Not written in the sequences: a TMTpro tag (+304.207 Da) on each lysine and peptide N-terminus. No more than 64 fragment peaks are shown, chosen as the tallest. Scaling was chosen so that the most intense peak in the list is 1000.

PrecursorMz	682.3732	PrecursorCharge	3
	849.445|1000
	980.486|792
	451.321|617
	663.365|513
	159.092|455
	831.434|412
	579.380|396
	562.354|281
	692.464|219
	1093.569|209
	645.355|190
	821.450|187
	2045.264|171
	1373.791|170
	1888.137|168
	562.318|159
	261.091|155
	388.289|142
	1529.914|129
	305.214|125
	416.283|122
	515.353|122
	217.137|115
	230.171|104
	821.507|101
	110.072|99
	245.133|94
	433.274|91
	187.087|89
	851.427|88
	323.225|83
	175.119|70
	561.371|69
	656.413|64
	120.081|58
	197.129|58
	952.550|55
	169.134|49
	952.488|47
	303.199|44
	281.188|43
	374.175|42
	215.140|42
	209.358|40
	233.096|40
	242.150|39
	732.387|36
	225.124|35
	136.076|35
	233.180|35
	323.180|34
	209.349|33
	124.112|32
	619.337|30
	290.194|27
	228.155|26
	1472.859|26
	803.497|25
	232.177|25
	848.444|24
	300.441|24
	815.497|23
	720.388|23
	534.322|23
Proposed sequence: QETWMLMELQK
Assignment confidence: near certain
Next best: n/a
PTMs: only the fixed ones
Molecular formula: C79[13C]14H151N17[15N]4O25S2
Intensity explained: 73%
Cleavages seen: 10 of 10
Protein's organism: Homo sapiens
Order taken from the database: none
Ion assignments: 451.321 = y1, 579.380 = y2, 290.194 = y2^2, 692.464 = y3, 821.507 = y4, 952.550 = y5, 433.274 = b1, 562.318 = b2, 663.365 = b3, 849.445 = b4, 980.486 = b5, 1093.569 = b6, 561.371 = y2-18, 562.354 = y2-17, 803.497 = y4-18, 645.355 = b3-18, 831.434 = b4-18, 534.322 = a2, 821.450 = a4, 952.488 = a5, 217.137 = internal-ML-28, 233.096 = internal-ME-28, 242.150 = internal-LQ, 245.133 = internal-ML, 261.091 = internal-ME, 374.175 = internal-LME, 159.092 = Imm-W, 305.214 = whole tag

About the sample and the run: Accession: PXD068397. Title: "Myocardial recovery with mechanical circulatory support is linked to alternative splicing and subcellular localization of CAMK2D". Source species: Homo sapiens. The study seeks molecular signatures of myocardial recovery (reverse remodeling) after left ventricular assist device support in heart failure. Paired pre- and post-LVAD myocardial samples from responders and non-responders, plus non-failing control hearts, were profiled by RNA-seq and TMT proteomics and phosphoproteomics, with follow-up in rodent cardiomyocytes and engineered heart tissues. Digestion of the proteins employed trypsin. The spectra were recorded on Q Exactive HF-X. Processing: isotope clusters collapsed and converted to charge 1; other peaks left as measured.